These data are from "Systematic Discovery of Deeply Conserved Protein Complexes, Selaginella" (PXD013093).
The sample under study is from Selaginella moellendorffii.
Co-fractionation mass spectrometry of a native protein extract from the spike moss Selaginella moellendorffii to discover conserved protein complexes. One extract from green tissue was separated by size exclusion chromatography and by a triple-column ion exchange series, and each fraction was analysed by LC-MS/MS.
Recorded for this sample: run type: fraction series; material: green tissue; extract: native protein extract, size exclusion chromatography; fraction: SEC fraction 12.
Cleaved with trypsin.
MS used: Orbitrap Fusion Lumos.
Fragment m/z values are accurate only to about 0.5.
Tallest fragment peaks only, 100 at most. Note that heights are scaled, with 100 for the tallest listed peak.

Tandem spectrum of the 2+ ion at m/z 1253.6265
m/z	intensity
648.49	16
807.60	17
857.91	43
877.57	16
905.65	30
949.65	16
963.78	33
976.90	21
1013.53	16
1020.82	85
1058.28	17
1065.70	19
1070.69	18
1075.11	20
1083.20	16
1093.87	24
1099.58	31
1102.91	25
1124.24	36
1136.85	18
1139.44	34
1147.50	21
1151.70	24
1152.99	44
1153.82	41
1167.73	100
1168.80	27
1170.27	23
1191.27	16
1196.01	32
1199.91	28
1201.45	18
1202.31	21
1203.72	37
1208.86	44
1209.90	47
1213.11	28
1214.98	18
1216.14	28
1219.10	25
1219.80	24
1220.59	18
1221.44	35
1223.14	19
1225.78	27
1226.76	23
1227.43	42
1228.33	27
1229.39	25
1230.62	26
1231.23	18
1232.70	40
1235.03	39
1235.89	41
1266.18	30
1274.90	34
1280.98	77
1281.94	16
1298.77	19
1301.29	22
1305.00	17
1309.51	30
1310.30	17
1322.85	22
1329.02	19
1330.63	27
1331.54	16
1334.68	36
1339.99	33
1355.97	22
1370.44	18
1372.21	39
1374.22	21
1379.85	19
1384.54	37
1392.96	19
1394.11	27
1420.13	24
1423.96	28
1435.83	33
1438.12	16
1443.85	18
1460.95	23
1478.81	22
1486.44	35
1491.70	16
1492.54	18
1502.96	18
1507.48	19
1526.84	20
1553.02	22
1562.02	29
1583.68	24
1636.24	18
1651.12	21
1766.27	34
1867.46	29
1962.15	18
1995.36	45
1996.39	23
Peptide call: NNGLLQTDQELLFDQETSATIR
Confidence: probable, 90%
Runners-up: none found
Elemental formula: C106H172N30O40 | Mass error: +1.5 ppm | Matched intensity: 22% | Observed mass: 2505.238 Da
Annotation:
648.49	y6
905.65	y8
1020.82	y9
1167.73	y10
1168.80	y10 isotope
1208.86	b11-H2O
1280.98	y11
1281.94	y11 isotope
1322.85	b12-NH3
1339.99	b12
1394.11	y12
1651.12	y14
1766.27	y15
1995.36	y17
1996.39	y17 isotope